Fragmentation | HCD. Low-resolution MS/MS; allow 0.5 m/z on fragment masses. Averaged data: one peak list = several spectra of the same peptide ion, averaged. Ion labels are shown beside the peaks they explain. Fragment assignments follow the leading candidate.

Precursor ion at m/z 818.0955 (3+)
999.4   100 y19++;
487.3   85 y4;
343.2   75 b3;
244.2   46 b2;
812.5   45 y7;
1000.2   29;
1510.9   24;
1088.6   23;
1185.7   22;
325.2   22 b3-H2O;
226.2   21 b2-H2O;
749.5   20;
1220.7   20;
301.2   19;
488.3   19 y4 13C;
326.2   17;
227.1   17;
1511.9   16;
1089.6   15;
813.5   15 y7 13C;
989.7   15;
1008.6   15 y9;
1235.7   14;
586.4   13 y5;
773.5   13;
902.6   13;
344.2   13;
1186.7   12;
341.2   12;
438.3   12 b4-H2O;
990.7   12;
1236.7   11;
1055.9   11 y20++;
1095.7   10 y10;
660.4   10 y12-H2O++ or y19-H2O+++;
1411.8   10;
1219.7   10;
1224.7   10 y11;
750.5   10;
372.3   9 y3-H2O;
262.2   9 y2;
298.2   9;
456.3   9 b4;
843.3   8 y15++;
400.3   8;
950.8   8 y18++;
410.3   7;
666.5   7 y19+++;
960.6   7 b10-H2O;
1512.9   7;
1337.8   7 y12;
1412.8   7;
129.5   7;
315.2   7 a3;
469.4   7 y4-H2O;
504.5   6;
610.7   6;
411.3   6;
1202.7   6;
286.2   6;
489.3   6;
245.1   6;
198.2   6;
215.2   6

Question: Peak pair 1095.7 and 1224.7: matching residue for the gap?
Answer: The spacing of 129.0 matches glutamate (E), whose residue mass is 129.0.

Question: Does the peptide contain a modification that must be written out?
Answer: No.

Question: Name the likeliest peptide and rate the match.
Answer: QDVIPGASPLHLESPVPEVPQDK - 99%

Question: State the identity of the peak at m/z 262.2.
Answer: The identity of the m/z 262.2 peak is y2: the last 2 residues (DK), charge 1+.

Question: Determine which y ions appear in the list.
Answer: y2, y4, y5, y7, y9, y10, y11, y12, y15, y18, y19 and y20.

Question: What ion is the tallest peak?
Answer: m/z 999.4, ion y19++, the last 19 residues (PGASPLHLESPVPEVPQDK), charge 2+.

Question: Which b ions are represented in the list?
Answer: b2, b3 and b4.